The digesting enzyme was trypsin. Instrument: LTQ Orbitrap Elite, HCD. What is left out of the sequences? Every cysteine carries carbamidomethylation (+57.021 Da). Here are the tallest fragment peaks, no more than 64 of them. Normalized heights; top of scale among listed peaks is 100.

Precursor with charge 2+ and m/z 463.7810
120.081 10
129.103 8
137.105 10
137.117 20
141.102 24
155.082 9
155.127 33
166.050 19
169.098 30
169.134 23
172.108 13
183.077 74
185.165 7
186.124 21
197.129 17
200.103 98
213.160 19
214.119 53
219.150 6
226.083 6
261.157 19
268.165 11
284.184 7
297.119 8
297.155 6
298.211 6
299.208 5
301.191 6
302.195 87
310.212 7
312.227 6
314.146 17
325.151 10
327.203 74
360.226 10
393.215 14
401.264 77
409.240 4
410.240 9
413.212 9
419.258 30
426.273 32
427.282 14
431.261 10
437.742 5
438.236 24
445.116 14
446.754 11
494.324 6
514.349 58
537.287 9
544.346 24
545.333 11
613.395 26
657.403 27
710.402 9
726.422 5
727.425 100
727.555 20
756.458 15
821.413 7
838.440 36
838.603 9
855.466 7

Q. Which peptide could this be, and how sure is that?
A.
1. AQNVIVFK(+8.01)	high, 99%

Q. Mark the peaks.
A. 120.081 -> F immonium | 137.117 -> y1-18 | 155.127 -> y1 | 172.108 -> a2 | 183.077 -> b2-17 | 200.103 -> b2 | 284.184 -> y2-18 | 297.119 -> b3-17 | 302.195 -> y2 | 312.227 -> int(VIV) | 314.146 -> b3 | 327.203 -> int(NVI) | 360.226 -> int(IVF) | 401.264 -> y3 | 413.212 -> b4 | 426.273 -> int(NVIV) | 427.282 -> int(NVIV) 13C | 514.349 -> y4